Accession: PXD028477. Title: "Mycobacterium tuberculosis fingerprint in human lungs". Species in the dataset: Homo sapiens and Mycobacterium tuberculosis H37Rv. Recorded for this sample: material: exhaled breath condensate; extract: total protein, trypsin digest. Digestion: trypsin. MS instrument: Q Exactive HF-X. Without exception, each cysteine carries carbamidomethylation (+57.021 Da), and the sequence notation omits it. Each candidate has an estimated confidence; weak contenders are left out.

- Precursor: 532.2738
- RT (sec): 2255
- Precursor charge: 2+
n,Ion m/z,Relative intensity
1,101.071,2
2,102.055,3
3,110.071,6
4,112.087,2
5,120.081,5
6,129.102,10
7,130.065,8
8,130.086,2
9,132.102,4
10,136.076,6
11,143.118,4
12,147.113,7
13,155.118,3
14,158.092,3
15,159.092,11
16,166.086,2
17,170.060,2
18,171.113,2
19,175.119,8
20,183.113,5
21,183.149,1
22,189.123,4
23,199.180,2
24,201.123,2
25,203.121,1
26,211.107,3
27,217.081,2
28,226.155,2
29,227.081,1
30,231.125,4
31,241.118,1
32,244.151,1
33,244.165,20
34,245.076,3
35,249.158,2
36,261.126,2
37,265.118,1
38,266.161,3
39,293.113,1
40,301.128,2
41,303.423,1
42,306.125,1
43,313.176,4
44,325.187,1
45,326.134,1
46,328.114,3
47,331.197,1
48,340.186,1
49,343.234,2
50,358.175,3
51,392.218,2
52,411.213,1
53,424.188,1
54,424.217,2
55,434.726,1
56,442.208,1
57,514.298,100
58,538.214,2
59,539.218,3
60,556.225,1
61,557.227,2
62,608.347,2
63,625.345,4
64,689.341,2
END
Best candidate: KHYLM(ox)WGL (leaning, 65%)
Peak identities: {"110.071": "imm H", "132.102": "y1", "136.076": "imm Y", "159.092": "imm W", "171.113": "y2-H2O", "189.123": "y2", "266.161": "b2", "411.213": "b3-H2O", "625.345": "b5-CH4SO", "689.341": "b5"}